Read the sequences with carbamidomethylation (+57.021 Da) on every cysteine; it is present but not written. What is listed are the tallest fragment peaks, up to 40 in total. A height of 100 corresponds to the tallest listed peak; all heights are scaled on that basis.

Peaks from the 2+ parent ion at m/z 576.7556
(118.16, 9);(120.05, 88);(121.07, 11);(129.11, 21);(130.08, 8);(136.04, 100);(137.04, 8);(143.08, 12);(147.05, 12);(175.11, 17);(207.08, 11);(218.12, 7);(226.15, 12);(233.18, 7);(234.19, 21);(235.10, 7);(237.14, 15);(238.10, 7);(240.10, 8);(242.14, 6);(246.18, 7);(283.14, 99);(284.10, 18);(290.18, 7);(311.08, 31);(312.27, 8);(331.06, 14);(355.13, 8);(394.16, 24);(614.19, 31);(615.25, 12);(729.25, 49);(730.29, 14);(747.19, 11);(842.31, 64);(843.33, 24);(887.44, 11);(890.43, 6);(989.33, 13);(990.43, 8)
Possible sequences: {"YFLDGYCSK": "99%"}
Chemical formula: C53H73N11O16S | Monoisotopic mass: 1151.4957 Da | Explained intensity: 60% | Bonds covered: 7 of 8 | Observed mass: 1151.497 Da
Peak labels: 283.14 is a2, 120.05 is immonium F, 842.31 is y7, 729.25 is y6, 614.19 is y5, 311.08 is b2, 394.16 is y3, 843.33 is y7+i, 234.19 is y2, 129.11 is y1-H2O, 730.29 is y6+i, 989.33 is y8, 615.25 is y5+i, 147.05 is y1, 990.43 is y8+i

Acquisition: This one is from Plasmodium berghei anka. The sample: strain: ANKA. MS2 resolution: low (0.5 m/z tolerance).